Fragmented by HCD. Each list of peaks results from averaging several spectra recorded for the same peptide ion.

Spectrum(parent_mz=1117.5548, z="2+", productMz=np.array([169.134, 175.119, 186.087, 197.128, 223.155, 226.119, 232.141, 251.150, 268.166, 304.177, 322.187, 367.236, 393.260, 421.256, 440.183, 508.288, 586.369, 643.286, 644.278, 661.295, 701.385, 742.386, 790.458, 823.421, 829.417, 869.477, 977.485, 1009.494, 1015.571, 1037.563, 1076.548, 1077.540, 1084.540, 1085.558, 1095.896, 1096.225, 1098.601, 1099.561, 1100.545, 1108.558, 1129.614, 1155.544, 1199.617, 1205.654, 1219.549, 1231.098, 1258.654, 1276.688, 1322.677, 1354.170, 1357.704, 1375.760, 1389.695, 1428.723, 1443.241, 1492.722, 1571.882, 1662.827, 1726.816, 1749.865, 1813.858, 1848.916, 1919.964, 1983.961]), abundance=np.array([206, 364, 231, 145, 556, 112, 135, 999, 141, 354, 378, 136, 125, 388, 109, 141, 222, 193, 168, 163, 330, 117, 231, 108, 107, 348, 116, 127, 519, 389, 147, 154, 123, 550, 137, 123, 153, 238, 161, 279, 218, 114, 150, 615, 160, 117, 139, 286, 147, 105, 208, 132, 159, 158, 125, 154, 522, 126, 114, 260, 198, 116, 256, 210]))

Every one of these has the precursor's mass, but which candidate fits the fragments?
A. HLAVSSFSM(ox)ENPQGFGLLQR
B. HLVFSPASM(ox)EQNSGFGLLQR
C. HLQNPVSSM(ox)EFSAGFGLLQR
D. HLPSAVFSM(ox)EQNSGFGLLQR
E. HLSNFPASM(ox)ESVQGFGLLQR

Chosen: A (HLAVSSFSM(ox)ENPQGFGLLQR).

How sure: 0.99
Fragment assignments: 175.119 y1, 586.369 y5, 790.458 y7, 1015.571 y9, 1129.614 y10, 1258.654 y11, 1492.722 y13, 1726.816 y15, 1813.858 y16, 1983.961 y18, 251.150 b2, 322.187 b3, 421.256 b4, 508.288 b5, 742.386 b7, 829.417 b8, 1219.549 b11, 1428.723 y13-64, 1662.827 y15-64, 1749.865 y16-64, 1848.916 y17-64, 1919.964 y18-64, 304.177 b3-18, 1155.544 b11-64, 223.155 a2, 393.260 a4, 1085.558 p-64^2, 1108.558 p-18^2, 186.087 internal-QG, 226.119 internal-PQ